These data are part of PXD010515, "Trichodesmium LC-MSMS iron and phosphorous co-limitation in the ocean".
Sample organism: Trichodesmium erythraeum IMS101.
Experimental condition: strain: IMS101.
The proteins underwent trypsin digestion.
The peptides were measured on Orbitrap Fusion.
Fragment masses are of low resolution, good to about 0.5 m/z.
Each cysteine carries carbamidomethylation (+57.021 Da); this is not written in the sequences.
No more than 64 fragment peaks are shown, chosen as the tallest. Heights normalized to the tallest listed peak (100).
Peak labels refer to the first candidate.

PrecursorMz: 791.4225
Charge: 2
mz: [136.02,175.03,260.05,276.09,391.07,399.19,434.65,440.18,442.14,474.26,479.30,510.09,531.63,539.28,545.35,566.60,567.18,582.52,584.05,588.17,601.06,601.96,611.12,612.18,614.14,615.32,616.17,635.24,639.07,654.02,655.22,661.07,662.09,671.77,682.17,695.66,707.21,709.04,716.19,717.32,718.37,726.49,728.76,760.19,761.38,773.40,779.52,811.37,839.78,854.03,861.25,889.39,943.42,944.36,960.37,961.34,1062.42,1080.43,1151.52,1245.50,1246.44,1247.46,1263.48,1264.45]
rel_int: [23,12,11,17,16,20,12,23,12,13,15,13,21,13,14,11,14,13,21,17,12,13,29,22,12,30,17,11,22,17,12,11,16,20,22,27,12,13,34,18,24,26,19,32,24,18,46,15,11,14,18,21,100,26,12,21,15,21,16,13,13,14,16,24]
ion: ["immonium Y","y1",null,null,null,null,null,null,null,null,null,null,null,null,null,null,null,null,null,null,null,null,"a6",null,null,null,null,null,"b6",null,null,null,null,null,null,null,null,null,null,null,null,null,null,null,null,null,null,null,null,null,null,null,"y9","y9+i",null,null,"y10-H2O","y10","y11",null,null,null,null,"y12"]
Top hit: GYPIAHPETVASAIR (very high)
PTMs: none
Molecular formula: C71H112N20O21
Order not fixed by the main ion series: G1-P3, P7-I14